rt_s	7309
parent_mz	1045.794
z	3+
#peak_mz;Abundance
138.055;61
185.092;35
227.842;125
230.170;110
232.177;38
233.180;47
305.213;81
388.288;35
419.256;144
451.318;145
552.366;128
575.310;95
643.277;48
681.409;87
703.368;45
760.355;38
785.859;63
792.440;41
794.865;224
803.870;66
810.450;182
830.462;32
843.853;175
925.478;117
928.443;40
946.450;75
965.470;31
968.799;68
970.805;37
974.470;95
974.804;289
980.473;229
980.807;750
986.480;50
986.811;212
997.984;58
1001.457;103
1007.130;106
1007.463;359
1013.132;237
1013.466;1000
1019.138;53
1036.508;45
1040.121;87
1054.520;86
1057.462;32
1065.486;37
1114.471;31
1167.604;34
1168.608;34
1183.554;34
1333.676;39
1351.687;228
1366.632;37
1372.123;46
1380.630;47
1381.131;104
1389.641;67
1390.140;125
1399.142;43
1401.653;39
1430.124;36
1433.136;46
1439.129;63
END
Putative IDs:
1. (tmtpro)-NSS(ph)QQDNSSRES(ph)PSLEDEETK(tmtpro) (0.55)
2. (tmtpro)-NS(ph)SQQDNSSRES(ph)PSLEDEETK(tmtpro) (0.35)
Protein's organism: Homo sapiens; Measured neutral mass: 3134.360 Da
Annotated peaks, assuming the first:
305.213  whole tag
419.256  b1
451.318  y1
552.366  y2
575.310  b3-H3PO4
681.409  y3
703.368  b4-H3PO4
760.355  b11-H3PO4++
792.440  y4-H2O
810.450  y4
843.853  b12-H3PO4++
925.478  y5
946.450  b6-H3PO4
1013.132  prec-H3PO4+++
1036.508  y6-H2O
1040.121  prec-NH3+++
1054.520  y6
1114.471  b17-H3PO4++
1167.604  y7
1168.608  y7 isotope
1333.676  y9-H2O
1351.687  y9

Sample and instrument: This sample is of Homo sapiens origin. Experimental condition: method: TMTpro 18-plex, Orbitrap HCD MS2. Digestion of the proteins employed trypsin. Spectra were acquired by HCD fragmentation.